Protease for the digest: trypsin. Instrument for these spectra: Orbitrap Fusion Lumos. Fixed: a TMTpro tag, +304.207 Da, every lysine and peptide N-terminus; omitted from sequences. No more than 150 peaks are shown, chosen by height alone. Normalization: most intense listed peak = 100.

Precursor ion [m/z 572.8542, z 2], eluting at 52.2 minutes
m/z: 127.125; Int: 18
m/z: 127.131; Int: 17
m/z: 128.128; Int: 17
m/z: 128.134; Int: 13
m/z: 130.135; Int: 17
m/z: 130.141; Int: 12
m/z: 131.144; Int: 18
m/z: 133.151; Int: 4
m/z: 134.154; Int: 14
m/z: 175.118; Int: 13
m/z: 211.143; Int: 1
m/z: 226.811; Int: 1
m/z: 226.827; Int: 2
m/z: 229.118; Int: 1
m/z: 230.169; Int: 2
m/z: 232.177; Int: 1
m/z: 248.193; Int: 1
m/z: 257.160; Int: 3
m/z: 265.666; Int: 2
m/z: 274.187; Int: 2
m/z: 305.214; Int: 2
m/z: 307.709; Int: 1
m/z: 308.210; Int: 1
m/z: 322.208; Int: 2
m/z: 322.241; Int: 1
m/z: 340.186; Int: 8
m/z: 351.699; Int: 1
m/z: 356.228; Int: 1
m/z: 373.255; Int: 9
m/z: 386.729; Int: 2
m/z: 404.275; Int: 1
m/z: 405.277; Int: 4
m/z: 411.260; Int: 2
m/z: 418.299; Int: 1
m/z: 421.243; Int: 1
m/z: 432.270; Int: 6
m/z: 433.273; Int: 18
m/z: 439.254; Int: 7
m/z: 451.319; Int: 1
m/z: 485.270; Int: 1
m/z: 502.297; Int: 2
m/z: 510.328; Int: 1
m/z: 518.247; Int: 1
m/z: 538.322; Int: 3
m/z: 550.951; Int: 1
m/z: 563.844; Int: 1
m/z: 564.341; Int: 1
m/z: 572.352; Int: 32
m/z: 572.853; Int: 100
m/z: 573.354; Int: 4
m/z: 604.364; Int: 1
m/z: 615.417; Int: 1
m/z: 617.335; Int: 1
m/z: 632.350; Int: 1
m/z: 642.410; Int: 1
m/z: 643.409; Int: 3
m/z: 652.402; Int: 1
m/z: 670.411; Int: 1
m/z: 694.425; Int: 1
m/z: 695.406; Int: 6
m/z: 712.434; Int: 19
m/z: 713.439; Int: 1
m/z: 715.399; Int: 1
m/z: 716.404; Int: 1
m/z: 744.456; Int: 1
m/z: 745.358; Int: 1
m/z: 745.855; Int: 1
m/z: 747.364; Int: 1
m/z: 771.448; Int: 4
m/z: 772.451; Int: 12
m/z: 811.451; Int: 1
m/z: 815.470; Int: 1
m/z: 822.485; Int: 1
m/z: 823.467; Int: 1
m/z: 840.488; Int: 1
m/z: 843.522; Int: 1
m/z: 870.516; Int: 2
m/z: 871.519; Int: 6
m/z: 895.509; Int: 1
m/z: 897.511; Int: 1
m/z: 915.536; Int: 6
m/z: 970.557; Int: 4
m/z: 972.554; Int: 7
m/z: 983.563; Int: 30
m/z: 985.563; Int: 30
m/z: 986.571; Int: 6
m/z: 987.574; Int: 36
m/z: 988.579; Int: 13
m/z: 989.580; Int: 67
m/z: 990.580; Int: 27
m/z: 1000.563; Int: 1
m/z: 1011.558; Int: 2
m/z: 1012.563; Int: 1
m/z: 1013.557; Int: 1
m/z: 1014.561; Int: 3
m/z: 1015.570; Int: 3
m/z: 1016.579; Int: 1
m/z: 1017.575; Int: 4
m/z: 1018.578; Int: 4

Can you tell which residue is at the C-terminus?
That is arginine (R).

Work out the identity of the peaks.
175.118 (y1 +R), 274.187 (y2 +V), 373.255 (y3 +V), 502.297 (y4 +E), 712.434 (y6 +PL), 433.273 (b1 +Q), 643.409 (b3 +PL), 772.451 (b4 +E), 871.519 (b5 +V), 257.160 (y2-NH3), 356.228 (y3-NH3), 485.270 (y4-NH3), 694.425 (y6-H2O), 695.406 (y6-NH3), 405.277 (a1), 615.417 (a3), 744.456 (a4), 843.522 (a5), 563.844 (precursor-H2O^2), 564.341 (precursor-NH3^2), 572.853 (precursor^2), 340.186 (internal-PLE), 439.254 (internal-PLEV), 538.322 (internal-PLEVV), 305.214 (intact tag), 127.125 (tag reporter), 127.131 (tag reporter), 128.128 (tag reporter), 128.134 (tag reporter), 130.135 (tag reporter), 130.141 (tag reporter), 131.144 (tag reporter), 133.151 (tag reporter), 134.154 (tag reporter), 573.354 (precursor^2 iso1), 713.439 (y6 iso1)

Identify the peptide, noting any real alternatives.
QPLEVVR 0.98

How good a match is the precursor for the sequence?
Calculated m/z 572.8541 implies an error of +0.2 ppm.

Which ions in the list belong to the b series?
b1, b3, b4 and b5.

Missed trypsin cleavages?
No site was missed.

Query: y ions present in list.
y1, y2, y3, y4 and y6.